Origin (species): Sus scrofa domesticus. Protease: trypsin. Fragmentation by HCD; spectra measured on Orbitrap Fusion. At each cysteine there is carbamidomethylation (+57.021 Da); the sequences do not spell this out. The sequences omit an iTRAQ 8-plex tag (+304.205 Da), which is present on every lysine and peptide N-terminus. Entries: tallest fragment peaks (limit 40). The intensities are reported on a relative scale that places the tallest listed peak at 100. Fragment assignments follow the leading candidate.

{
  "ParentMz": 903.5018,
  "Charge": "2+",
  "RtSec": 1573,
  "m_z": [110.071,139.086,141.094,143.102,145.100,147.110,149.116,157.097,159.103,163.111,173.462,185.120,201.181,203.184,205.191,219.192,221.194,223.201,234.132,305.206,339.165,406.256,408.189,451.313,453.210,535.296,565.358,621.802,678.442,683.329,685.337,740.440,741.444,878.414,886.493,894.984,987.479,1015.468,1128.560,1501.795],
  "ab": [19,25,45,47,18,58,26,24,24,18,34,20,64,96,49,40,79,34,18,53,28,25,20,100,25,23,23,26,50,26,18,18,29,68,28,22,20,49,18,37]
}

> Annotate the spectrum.
y1+ +K at 451.313 | y3+ +NL at 678.442 | b1+ +T at 406.256 | b2+ +E at 535.296 | b5+ +NND at 878.414 | b6+ +H at 1015.468 | b7+ +I at 1128.560 | b8++ +N at 621.802 | a6+ at 987.479 | p-NH3++ at 894.984 | immonium H at 110.071

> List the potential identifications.
- TENNDHINLK [0.99]

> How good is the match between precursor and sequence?
With a calculated m/z of 903.5019, the error comes to -0.1 ppm.

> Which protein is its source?
Small ubiquitin-related modifier 4 (SUMO4, A7WLI0), residues 12 to 21 (not unique: other genes encoding it, 2).

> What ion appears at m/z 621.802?
m/z: 621.802 | Ion: b8++ | Description: the first 8 residues (TENNDHIN), charge 2+